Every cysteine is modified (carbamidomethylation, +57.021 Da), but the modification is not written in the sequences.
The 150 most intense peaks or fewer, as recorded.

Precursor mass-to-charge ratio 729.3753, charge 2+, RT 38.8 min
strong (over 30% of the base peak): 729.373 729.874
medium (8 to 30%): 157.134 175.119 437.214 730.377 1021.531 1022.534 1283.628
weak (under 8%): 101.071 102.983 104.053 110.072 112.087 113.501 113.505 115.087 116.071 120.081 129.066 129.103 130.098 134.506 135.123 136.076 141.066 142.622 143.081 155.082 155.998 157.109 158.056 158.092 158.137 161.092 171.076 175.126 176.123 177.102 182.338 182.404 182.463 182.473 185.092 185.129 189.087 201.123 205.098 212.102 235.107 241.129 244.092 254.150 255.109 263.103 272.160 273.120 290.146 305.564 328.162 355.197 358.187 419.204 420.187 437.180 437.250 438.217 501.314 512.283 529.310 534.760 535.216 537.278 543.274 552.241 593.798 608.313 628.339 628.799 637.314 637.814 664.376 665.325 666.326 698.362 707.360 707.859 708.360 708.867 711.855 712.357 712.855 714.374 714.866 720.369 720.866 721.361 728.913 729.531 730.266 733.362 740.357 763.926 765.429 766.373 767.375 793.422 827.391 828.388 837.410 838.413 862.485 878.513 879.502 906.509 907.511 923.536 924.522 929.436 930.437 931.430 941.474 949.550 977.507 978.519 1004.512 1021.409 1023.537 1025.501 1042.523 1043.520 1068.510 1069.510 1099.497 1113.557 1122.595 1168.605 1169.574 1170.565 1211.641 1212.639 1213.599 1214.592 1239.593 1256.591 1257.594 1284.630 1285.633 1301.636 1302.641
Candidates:
#1 AISTRYTLDFDR [99%]
Mods: none | Elemental formula: C64H100N18O21 | Error: +3.4 ppm | Intensity explained: 87% | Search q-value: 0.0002 | Protein's organism: Mus musculus | Neutral mass: 1456.736 Da
Annotation: 112.09: immonium R-NH3, 120.08: immonium F, 136.08: immonium Y, 157.11: y1-H2O, 157.13: a2, 158.09: y1-NH3, 158.14: a2 isotope, 161.09: int. ST-CO, 171.08: int. ST-H2O, 175.12: y1, 176.12: y1 isotope, 185.13: b2, 189.09: int. ST, 201.12: int. IS, 235.11: int. DF-CO, 254.15: b3-H2O, 263.10: int. DF, 272.16: b3, 273.12: y2-NH3, 290.15: y2, 355.20: b4-H2O, 419.20: y3-H2O, 420.19: y3-NH3, 437.21: y3, 438.22: y3 isotope, 501.31: a5, 512.28: b5-NH3, 529.31: b5, 534.76: y8-NH3^2+, 535.22: y4-NH3, 543.27: y8^2+, 552.24: y4, 593.80: y9^2+, 628.80: y10-NH3^2+, 637.31: y10^2+, 637.81: y10^2+ isotope, 665.33: y5, 666.33: y5 isotope, 720.37: precursor-H2O^2+, 720.87: precursor-NH3^2+, 721.36: precursor-NH3^2+ isotope, 729.37: precursor^2+, 729.87: precursor^2+ isotope, 730.38: precursor^2+ 2nd isotope, 765.43: a7, 766.37: y6, 767.38: y6 isotope, 793.42: b7, 878.51: a8, 906.51: b8, 907.51: b8 isotope, 929.44: y7, 930.44: y7 isotope, 1004.51: b9-NH3, 1021.53: b9, 1022.53: b9 isotope, 1023.54: b9 2nd isotope, 1068.51: y8-NH3, 1069.51: y8-NH3 isotope, 1168.61: b10, 1256.59: y10-NH3, 1257.59: y10-NH3 isotope, 1283.63: b11, 1284.63: b11 isotope, 1285.63: b11 2nd isotope

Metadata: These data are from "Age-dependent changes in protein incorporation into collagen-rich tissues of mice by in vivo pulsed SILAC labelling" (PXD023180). The material is from Mus musculus. The sample: treatment: pulsed SILAC heavy lysine diet. Protease: trypsin. For these spectra the fragmentation method was HCD.